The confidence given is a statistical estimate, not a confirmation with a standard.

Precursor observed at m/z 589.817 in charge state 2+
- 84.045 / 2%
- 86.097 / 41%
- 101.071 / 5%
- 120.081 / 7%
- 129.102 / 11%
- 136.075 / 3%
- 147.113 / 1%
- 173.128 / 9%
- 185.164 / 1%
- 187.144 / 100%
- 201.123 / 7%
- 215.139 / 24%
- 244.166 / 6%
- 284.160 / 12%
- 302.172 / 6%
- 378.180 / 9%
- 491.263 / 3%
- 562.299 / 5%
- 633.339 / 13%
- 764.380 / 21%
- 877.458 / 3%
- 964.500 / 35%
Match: TISIMAALC[+57.0215]AK (0.50); alternatively TLSIMAALC[+57.0215]AK (0.50)
Leucine and isoleucine cannot be told apart here.
Peak labels under the best match: L/I immonium 86.097, y_1-H2O 129.102, y_1 147.113, a_2 187.144, y_2-NH3 201.123, b_2 215.139, b_3-H2O 284.160, b_3 302.172, y_3 378.180, y_4 491.263, y_5 562.299, y_6 633.339, y_7 764.380, y_8 877.458, y_9 964.500

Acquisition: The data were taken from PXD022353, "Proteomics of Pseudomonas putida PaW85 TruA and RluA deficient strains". Sample source (organism): Pseudomonas putida KT2440. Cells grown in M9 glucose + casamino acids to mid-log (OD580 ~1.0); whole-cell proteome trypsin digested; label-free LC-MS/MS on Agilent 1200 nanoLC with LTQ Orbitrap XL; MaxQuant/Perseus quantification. The sample: strain: PaW85 (KT2440 isogenic); material: whole cells; genotype: truA deletion; medium: M9 glucose + casamino acids; time: mid-log phase. The enzyme used for digestion was trypsin. The instrument used was LTQ Orbitrap XL.